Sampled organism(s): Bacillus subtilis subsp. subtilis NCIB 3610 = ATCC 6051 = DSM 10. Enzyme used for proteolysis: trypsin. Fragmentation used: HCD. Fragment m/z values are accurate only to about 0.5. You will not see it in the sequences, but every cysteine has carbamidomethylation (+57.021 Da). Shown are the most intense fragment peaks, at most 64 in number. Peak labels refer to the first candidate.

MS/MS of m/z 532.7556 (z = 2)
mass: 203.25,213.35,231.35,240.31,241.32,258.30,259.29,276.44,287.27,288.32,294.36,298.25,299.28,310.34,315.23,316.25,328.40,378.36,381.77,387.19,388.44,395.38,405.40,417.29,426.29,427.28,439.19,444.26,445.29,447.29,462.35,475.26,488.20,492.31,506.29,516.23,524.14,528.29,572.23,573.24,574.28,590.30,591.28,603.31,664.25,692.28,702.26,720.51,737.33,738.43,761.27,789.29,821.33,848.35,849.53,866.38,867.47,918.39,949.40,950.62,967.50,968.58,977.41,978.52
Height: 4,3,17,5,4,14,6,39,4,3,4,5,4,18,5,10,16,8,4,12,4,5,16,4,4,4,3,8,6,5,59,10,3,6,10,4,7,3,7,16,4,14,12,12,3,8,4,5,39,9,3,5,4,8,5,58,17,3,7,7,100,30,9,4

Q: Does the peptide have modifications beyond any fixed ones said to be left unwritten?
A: No, none to report.

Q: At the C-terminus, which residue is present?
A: Lysine, i.e. K.

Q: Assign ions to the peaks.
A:
m/z 276.44: y2
m/z 462.35: y3
m/z 590.30: y4
m/z 737.33: y5
m/z 866.38: y6
m/z 967.50: y7
m/z 328.40: b3
m/z 475.26: b4
m/z 603.31: b5
m/z 789.29: b6
m/z 918.39: b7
m/z 258.30: y2-18
m/z 444.26: y3-18
m/z 572.23: y4-18
m/z 573.24: y4-17
m/z 848.35: y6-18
m/z 949.40: y7-18
m/z 310.34: b3-18
m/z 447.29: a4
m/z 574.28: y4-17 isotope
m/z 738.43: y5 isotope
m/z 867.47: y6 isotope
m/z 968.58: y7 isotope

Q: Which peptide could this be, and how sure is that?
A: PTEFQWEK
Match confidence: 99%

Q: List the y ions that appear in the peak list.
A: y2, y3, y4, y5, y6 and y7.

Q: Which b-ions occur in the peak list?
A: b3, b4, b5, b6 and b7.

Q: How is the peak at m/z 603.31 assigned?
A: At m/z 603.31: b5, corresponding to the first 5 residues (PTEFQ), charge 1+.